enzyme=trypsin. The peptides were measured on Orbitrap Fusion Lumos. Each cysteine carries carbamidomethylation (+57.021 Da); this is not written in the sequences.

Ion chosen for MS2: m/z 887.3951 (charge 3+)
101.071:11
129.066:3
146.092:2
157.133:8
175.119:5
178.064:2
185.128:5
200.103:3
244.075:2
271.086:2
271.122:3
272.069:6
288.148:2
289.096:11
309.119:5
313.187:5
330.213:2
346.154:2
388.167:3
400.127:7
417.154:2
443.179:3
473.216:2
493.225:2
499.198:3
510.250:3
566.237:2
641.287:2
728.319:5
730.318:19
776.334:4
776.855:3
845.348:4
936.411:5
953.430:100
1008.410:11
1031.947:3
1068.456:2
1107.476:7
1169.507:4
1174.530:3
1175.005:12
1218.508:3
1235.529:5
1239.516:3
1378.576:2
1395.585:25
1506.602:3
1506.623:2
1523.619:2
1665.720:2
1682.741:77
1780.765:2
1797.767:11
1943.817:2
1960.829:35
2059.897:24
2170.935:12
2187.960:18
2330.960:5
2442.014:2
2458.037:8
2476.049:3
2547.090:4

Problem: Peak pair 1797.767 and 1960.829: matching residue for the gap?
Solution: It works out to 163.062, which fits tyrosine (Y) (residue mass 163.063).

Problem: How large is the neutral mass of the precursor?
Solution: 2659.163 Da, from (m/z − 1.00728) × 3.

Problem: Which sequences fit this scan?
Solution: LAQCQVYDMRPETDPQSMFGMR
Match confidence: 99%

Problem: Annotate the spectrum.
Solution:
mz,ion
175.119,y1
510.250,y4
641.287,y5
728.319,y6
953.430,y8
1068.456,y9
1169.507,y10
1682.741,y14
1797.767,y15
1960.829,y16
2059.897,y17
2187.960,y18
2476.049,y20
2547.090,y21
185.128,b2
313.187,b3
473.216,b4
288.148,y2-H2O
346.154,y3-NH3
493.225,y4-NH3
936.411,y8-NH3
1378.576,y12-NH3
1665.720,y14-NH3
1943.817,y16-NH3
2170.935,y18-NH3
2330.960,y19-NH3
2458.037,y20-H2O
157.133,a2
200.103,internal AQ
289.096,internal QC
388.167,internal CQV
417.154,internal QCQ
443.179,internal PETD
566.237,internal YDMR
101.071,Q immonium

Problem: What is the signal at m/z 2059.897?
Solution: What appears at m/z 2059.897 is y17, namely the last 17 residues (VYDMRPETDPQSMFGMR), charge 1+.

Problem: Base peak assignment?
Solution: The ion observed at m/z 953.430 is y8. It represents the last 8 residues (PQSMFGMR), charge 1+.

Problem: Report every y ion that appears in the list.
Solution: y1, y4, y5, y6, y8, y9, y10, y14, y15, y16, y17, y18, y20 and y21.